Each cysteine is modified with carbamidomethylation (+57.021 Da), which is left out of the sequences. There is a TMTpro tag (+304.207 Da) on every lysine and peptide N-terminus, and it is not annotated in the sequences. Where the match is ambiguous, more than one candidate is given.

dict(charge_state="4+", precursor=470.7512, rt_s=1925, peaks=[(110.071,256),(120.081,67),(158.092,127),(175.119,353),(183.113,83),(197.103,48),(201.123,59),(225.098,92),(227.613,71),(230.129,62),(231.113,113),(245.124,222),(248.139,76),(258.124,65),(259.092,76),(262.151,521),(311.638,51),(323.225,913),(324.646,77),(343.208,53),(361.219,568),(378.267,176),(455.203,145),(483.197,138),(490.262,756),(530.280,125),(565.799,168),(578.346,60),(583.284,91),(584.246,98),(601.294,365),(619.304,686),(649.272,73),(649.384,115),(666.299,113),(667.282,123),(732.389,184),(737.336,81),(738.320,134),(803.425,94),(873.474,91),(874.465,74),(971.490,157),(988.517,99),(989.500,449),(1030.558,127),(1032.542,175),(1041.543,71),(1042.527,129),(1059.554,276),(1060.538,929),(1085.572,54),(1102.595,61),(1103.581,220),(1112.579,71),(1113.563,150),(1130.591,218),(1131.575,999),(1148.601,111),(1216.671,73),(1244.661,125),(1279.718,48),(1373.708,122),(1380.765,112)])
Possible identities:
  QFSHTTAALEEVSR [0.99]
Modifications: only the fixed ones | Chemical formula: C75[13C]7H131N21[15N]2O27 | Calculated mass: 1878.9760 Da | Matched intensity: 65% | Bond coverage: 8 of 13 | Protein match: Reticulon-3 (Rtn3, Q6RJR6) | Protein positions: 280-293 | Neutral mass: 1878.976 Da | Order not fixed by the main ion series: Q1-T6
Fragment assignments:
m/z 110.07: imm(H)
m/z 120.08: imm(F)
m/z 158.09: y1-NH3
m/z 175.12: y1
m/z 197.10: internal-SH-CO
m/z 225.10: internal-SH
m/z 245.12: y2-NH3
m/z 259.09: internal-EE
m/z 262.15: y2
m/z 343.21: y3-H2O
m/z 361.22: y3
m/z 490.26: y4
m/z 530.28: b7-H2O^2
m/z 565.80: b8-H2O^2
m/z 601.29: y5-H2O
m/z 619.30: y5
m/z 732.39: y6
m/z 803.43: y7
m/z 874.47: y8
m/z 988.52: b6-H2O
m/z 989.50: b6-NH3
m/z 1059.55: b7-H2O
m/z 1060.54: b7-NH3
m/z 1130.59: b8-H2O
m/z 1131.58: b8-NH3
m/z 1148.60: b8
m/z 1244.66: b9-NH3
m/z 1373.71: b10-NH3

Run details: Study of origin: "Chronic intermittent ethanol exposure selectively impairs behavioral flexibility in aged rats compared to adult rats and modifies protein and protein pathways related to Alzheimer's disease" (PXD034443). Sampled organism(s): Rattus norvegicus. Proteins were proteolysed with trypsin. Data were collected on Q Exactive HF.